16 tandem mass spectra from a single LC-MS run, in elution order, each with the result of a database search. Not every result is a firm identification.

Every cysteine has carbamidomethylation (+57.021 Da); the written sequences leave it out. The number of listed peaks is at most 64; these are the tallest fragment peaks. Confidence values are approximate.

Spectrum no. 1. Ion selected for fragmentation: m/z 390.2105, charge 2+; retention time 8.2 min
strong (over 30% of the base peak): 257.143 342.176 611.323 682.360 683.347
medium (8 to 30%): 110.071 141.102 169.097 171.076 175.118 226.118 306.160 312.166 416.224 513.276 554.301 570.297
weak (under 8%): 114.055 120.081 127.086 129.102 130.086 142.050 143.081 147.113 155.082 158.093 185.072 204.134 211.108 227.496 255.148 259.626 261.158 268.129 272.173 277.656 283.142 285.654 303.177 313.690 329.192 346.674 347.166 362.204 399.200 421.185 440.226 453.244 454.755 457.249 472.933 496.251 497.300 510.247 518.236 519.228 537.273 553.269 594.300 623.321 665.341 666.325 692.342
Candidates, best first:
* APGPAGGPR: 90%
* PAGPAGGPR: 5%
PTMs: none; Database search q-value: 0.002; Species: Bos taurus; Observed mass: 778.406 Da
Explained peaks for the leading candidate: y7 611.32 | a2 141.10 | b2 169.10 | y6 554.30 | y3-NH3 312.17 | y1 175.12 | b3 226.12 | y3 329.19 | y6(2+) 277.66 | y7-NH3 594.30 | y5 457.25 | y2-NH3 255.15 | y5-NH3 440.23 | y1-NH3 158.09 | y2 272.17 | y6-NH3 537.27 | int(GPAG) 283.14

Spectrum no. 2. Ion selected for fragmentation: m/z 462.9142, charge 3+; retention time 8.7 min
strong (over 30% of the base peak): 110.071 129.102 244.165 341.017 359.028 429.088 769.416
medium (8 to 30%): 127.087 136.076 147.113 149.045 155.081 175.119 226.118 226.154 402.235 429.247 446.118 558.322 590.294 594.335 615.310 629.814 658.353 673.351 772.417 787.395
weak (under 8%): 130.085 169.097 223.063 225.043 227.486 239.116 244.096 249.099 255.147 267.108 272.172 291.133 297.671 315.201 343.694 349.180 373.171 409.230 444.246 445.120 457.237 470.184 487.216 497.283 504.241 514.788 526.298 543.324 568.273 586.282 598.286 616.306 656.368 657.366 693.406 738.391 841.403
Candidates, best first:
* KDENKVDGVSAPK: 99%
PTMs: none; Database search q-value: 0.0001; Species: Bos taurus; Observed mass: 1385.721 Da
Explained peaks: y2 244.17 | y1-H2O 129.10 | y7 673.35 | y1 147.11 | y6 558.32 | b5 615.31 | b2-H2O 226.12 | y2-H2O 226.15 | y8 772.42 | y4 402.24 | y12(2+) 629.81 | p-NH3(3+) 457.24 | b4-NH3 470.18 | y3 315.20 | b6-NH3(2+) 349.18 | b4 487.22 | b5-NH3 598.29 | y1-NH3 130.09 | b3 373.17

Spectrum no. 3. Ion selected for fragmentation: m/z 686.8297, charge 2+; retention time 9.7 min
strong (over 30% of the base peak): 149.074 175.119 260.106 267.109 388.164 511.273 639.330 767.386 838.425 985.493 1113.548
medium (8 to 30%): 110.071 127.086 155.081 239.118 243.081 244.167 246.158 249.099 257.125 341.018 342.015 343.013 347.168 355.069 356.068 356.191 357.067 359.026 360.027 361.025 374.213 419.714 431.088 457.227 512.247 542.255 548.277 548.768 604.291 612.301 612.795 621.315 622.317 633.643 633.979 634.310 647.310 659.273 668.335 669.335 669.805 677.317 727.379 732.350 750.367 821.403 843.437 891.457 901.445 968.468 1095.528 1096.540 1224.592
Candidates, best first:
* MQQFAQQHQAR: 99%
PTMs: none; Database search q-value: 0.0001; Species: Bos taurus; Observed mass: 1371.645 Da
Explained peaks: y8 985.49 | y7 838.43 | y9 1113.55 | b2 260.11 | y6 767.39 | y1 175.12 | y4 511.27 | b3 388.16 | y5 639.33 | y10-NH3(2+) 612.80 | y9-NH3(2+) 548.77 | y3 374.21 | immonium H 110.07 | y9-NH3 1096.54 | b2-NH3 243.08 | y2 246.16 | y7-NH3 821.40 | y6-NH3 750.37 | int(QFA) 347.17 | y8-NH3 968.47 | int(QQ) 257.13 | y7(2+) 419.71 | y10-NH3 1224.59 | y10(2+) 621.32

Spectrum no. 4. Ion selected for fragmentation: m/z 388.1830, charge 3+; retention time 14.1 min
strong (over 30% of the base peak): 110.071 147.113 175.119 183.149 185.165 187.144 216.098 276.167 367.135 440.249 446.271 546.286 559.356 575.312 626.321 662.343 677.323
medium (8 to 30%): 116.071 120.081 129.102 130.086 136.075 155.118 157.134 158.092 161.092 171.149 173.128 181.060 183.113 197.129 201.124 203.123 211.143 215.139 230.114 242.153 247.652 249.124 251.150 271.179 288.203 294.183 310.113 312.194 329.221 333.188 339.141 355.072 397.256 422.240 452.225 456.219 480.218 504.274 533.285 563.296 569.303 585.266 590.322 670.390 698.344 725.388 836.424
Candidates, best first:
* STEFLEHGDK: 90%
PTMs: none; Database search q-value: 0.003; Observed mass: 1161.527 Da
Explained peaks: y1 147.11 | immonium H 110.07 | y1-H2O 129.10 | immonium F 120.08 | y1-NH3 130.09 | y6 698.34 | a2 161.09 | y4 456.22 | y5 585.27

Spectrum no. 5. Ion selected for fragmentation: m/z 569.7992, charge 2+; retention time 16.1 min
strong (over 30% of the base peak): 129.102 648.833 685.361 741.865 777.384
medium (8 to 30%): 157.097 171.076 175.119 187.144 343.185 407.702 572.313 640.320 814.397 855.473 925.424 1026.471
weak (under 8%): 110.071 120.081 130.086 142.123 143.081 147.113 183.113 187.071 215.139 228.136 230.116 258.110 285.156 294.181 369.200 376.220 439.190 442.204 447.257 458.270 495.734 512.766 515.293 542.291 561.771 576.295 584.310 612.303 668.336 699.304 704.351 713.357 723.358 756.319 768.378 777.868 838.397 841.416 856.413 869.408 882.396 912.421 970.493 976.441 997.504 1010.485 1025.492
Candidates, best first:
* KKDADTWFK: 90%
PTMs: none; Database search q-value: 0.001; Observed mass: 1137.584 Da
Explained peaks: y1-H2O 129.10 | y7 882.40 | y1 147.11 | y8 1010.49 | y2 294.18 | immonium F 120.08 | y1-NH3 130.09

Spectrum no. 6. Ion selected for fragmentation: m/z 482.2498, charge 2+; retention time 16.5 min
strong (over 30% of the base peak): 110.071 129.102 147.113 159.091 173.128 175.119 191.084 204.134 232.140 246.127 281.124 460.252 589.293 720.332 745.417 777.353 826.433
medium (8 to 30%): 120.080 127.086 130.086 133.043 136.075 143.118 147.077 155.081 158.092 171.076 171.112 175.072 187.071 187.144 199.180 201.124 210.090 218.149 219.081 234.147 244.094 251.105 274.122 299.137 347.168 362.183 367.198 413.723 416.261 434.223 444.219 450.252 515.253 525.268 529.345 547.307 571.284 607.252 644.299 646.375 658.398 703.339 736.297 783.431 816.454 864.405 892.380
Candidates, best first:
* M[Oxidation]ASELLQR: 99%
PTMs: oxidation on M1; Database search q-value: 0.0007; Species: Bos taurus; Observed mass: 962.485 Da
Explained peaks: y1 175.12 | y6 745.42 | a2 191.08 | y7 816.45 | b2 219.08 | y4 529.35 | y5 658.40 | b2-CH4SO 155.08 | y3 416.26 | p-CH4SO(2+) 450.25 | y1-NH3 158.09

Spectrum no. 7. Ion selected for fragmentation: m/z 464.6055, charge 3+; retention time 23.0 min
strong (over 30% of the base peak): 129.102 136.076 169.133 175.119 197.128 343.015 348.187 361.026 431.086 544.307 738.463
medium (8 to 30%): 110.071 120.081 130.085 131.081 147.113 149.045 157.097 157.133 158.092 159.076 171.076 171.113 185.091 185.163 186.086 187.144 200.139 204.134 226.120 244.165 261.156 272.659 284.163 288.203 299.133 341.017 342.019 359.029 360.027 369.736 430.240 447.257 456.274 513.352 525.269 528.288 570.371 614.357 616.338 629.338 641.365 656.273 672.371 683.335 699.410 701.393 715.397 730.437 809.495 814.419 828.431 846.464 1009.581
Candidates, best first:
* VPSVAEAPQLRPK: 99%
PTMs: none; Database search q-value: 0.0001; Species: Bos taurus; Observed mass: 1390.795 Da
Explained peaks: a2 169.13 | y6 738.46 | y1-H2O 129.10 | b2 197.13 | y1 147.11 | y6(2+) 369.74 | y2 244.17 | b3 284.16 | y4 513.35 | y7 809.50 | y9 1009.58 | y1-NH3 130.09

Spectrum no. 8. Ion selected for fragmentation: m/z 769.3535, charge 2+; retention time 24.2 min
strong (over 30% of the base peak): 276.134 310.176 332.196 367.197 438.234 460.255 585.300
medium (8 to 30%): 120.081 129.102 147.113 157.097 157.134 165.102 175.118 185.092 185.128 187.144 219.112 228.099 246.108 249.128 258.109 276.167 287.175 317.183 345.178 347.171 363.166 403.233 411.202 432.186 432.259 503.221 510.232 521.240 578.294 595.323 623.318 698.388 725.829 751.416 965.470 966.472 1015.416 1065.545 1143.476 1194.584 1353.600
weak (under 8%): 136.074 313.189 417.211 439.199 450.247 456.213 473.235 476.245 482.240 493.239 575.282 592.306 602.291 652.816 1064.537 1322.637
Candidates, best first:
* SPPLQYDSCVDTR: 90%
PTMs: only the fixed ones; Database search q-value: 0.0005; Species: Bos taurus; Observed mass: 1536.692 Da
Explained peaks: y11 1353.60 | a2 157.10 | y8 1015.42 | y2 276.17 | y1 175.12 | b2 185.09 | y12(2+) 725.83 | y9 1143.48 | immonium Y 136.07 | y4-NH3 473.24

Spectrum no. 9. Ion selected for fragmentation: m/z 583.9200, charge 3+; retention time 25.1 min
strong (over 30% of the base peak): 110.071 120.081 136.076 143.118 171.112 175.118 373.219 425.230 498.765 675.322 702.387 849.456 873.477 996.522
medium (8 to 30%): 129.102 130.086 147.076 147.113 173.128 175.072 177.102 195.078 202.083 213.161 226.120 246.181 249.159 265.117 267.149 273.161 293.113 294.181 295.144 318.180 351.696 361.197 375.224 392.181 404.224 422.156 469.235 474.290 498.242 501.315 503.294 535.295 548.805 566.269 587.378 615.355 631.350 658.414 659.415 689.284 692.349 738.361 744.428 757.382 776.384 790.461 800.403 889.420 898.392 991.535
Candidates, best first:
* VDKDCAYCTDEVFK: 90%
PTMs: only the fixed ones; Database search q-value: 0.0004; Species: Bos taurus; Observed mass: 1748.738 Da
Explained peaks: immonium Y 136.08 | immonium F 120.08 | y1-H2O 129.10 | y1 147.11 | y7 898.39 | y6 738.36 | y1-NH3 130.09 | b6 689.28 | y2 294.18

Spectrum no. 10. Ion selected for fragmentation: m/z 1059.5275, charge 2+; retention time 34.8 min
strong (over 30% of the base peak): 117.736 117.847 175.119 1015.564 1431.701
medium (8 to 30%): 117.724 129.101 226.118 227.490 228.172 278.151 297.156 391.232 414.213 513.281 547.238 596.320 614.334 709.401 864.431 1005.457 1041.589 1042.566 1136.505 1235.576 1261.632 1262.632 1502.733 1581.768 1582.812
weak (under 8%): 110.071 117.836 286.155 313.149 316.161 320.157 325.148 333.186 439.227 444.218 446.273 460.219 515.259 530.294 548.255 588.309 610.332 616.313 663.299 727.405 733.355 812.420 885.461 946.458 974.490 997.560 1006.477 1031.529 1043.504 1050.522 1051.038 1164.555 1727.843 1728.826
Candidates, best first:
* VKYPQAPVVMGNTSVGPDMK: 90%
PTMs: none; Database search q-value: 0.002; Observed mass: 2117.040 Da
Explained peaks: y14 1431.70 | y11 1136.51 | y10 1005.46 | y17(2+) 864.43 | y1-H2O 129.10 | y15 1502.73 | b2 228.17 | y2 278.15 | b3 391.23 | y12 1235.58 | p-H2O(2+) 1050.52 | y17 1727.84 | y7 733.36 | p-NH3(2+) 1051.04

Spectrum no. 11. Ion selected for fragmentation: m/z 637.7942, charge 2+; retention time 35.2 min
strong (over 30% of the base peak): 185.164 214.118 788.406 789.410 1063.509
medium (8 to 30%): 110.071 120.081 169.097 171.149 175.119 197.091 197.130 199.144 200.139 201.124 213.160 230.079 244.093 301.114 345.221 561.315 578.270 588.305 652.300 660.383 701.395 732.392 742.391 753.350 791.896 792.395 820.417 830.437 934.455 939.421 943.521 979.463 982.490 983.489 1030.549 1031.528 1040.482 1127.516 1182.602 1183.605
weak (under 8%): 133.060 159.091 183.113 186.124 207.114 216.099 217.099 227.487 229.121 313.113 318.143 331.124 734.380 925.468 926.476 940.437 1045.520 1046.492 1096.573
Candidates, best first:
* FSTWTNSEFR: 90%
PTMs: none; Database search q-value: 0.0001; Species: Bos taurus; Observed mass: 1273.574 Da
Explained peaks: y6 753.35 | y1 175.12 | y7 939.42 | immonium F 120.08 | y5 652.30 | y9 1127.52 | y8 1040.48 | immonium W 159.09 | a2 207.11 | b3-H2O 318.14 | b2-H2O 217.10
Another precursor seems to contribute: VNINGGAVSLGHPIGMSGAR/3 at m/z 636.33, with b2 214.12 | y6 578.27 | y8 788.41 | y9 925.47 | y10 982.49 | y12 1182.60

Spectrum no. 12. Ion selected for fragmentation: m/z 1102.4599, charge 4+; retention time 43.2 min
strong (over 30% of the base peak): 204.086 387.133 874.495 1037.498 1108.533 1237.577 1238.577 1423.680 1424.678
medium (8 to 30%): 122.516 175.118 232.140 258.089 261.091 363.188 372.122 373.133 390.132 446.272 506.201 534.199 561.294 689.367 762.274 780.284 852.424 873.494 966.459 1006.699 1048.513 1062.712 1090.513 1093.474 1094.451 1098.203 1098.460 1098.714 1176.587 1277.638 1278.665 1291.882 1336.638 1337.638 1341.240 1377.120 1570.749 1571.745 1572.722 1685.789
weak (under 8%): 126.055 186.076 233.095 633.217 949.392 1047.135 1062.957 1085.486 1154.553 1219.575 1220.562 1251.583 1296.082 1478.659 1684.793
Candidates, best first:
* CPEFGNCCEDFESLCGHEGFSHSSDAITKEELQSVSEK: 60%
Observed mass: 4405.810 Da
Explained peaks: b3 387.13 | p-NH3(4+) iso1 1098.46 | p-NH3(4+) iso2 1098.71 | y9 1048.51 | y11 1277.64 | b4 534.20 | y34(3+) 1291.88 | y3 363.19 | p-NH3(4+) 1098.20 | b2 258.09 | y23(2+) 1251.58 | y21(2+) 1154.55
Another precursor seems to contribute: EMEENFSVEAANYQDTIGR/2 at m/z 1101.98, with y1 175.12 | y2 232.14 | b2 261.09 | b3 390.13 | y4 446.27 | y5 561.29 | b5 633.22 | b6 780.28 | y7 852.42 | y8 966.46 | y9 1037.50 | y10 1108.53 | y11 1237.58 | y12 1336.64 | y13 1423.68 | y14 1570.75 | y15 1684.79

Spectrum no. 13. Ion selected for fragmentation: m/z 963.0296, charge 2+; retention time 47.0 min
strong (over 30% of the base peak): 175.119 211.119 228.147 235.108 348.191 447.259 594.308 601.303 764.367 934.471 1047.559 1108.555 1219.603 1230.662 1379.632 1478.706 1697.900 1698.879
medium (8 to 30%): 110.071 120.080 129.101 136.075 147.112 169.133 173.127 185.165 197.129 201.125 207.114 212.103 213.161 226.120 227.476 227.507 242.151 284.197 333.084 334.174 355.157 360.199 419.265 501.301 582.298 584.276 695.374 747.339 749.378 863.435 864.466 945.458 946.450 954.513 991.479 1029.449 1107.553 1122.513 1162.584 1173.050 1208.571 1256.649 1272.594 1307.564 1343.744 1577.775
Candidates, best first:
* ARPQELPFLASIQNQGR: 90%
PTMs: none; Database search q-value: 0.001; Species: Bos taurus; Observed mass: 1924.045 Da
Explained peaks: b2-NH3 211.12 | y11 1230.66 | y15 1697.90 | y1 175.12 | b2 228.15 | p-NH3(2+) 954.51 | y12 1343.74 | b6 695.37 | b5 582.30 | immonium F 120.08 | y3 360.20

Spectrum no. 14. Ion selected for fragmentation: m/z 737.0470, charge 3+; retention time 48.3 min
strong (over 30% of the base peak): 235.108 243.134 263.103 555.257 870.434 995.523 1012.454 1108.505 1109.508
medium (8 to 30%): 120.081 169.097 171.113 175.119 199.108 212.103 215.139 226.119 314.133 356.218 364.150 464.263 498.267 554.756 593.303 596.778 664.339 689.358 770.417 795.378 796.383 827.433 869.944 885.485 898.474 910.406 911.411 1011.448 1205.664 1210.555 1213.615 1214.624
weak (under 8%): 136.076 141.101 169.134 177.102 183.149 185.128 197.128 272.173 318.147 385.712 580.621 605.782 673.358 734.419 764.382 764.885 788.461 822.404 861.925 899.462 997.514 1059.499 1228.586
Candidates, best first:
* GFESALAQEAPIPAGPGALQER: 90%
PTMs: none; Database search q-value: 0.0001; Species: Bos taurus; Observed mass: 2208.119 Da
Explained peaks: y10 995.52 | y8 827.43 | y1 175.12 | y10(2+) 498.27 | y7 770.42 | y9 898.47 | y12 1205.66 | immonium F 120.08 | y6 673.36 | a2 177.10 | y7(2+) 385.71
Another precursor seems to contribute: DFTPTDMAEFAAR/2 at m/z 736.33, with b2 263.10 | b3 364.15 | y4 464.26 | y5 593.30 | y6 664.34 | y7 795.38 | y8 910.41 | y10 1108.51

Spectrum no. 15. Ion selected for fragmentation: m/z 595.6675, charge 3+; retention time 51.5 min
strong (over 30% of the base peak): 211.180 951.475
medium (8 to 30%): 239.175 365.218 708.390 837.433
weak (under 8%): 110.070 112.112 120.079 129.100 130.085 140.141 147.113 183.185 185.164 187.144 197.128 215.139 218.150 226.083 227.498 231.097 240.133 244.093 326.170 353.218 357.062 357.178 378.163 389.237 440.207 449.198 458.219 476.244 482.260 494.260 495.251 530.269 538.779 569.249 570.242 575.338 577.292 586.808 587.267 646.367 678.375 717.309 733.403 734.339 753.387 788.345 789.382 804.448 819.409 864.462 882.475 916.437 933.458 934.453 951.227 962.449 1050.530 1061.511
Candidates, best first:
* INIHGIFSVASASVIEK: 90%
PTMs: none; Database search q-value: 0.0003; Species: Bos taurus; Observed mass: 1783.981 Da
Explained peaks: y14(3+) 482.26 | y1 147.11 | y7 733.40 | y8 804.45 | b8-H2O 864.46 | y1-H2O 129.10 | immonium F 120.08 | y6 646.37 | y5 575.34 | immonium H 110.07 | b8 882.48 | y3 389.24 | y1-NH3 130.09

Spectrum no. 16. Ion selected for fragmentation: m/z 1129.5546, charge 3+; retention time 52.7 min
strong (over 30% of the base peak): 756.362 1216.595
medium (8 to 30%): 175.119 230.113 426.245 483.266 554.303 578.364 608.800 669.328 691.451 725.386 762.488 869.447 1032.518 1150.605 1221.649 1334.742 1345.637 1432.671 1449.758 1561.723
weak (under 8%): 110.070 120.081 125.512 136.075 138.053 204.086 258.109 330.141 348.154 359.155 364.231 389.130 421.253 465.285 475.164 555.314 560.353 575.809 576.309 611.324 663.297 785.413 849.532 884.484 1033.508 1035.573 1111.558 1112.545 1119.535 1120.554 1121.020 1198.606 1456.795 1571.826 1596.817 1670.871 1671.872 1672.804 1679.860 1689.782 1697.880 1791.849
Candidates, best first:
* ILHTLLASGEDALDFTQESEPSYISDAGPPGR: 99%
PTMs: none; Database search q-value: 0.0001; Species: Bos taurus; Observed mass: 3385.642 Da
Explained peaks: y12 1216.60 | y8 756.36 | y6 554.30 | y5 483.27 | y14 1432.67 | y9 869.45 | y4 426.25 | b12 1221.65 | b14 1449.76 | b7 762.49 | b6 691.45 | y13 1345.64 | y12(2+) 608.80 | y15 1561.72 | y1 175.12 | b13 1334.74 | b11 1150.61 | int(TQ) 230.11 | y10 1032.52 | y7 669.33 | b5 578.36 | b14(2+) 725.39 | b15 1596.82 | y11 1119.54 | immonium F 120.08 | int(QE) 258.11 | int(PSY) 348.15 | b10 1035.57 | b5-H2O 560.35 | b8 849.53 | b4 465.29 | b3 364.23 | int(TQE) 359.16 | b12(2+) 611.32 | y16 1689.78 | immonium H 110.07 | b16 1697.88 | int(SGED) 389.13 | b16-H2O 1679.86 | b11(2+) iso1 576.31 | immonium Y 136.08 | b11(2+) 575.81 | int(PSYISD) 663.30

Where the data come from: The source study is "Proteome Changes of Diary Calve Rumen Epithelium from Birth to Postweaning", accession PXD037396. Derived from Bos taurus. The study follows how the rumen epithelium of dairy calves changes in protein make-up from birth to after weaning. Male Holstein calves were sampled at day 0, 30, 60 and 90 of age, five per age. Their rumen epithelium was profiled by label-free shotgun proteomics. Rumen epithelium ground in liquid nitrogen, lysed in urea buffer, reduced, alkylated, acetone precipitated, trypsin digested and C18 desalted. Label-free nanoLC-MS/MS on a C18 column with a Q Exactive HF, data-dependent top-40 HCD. Sample conditions: strain: Holstein; material: rumen epithelium. The proteins had been digested by trypsin. Acquisition: HCD on Q Exactive HF.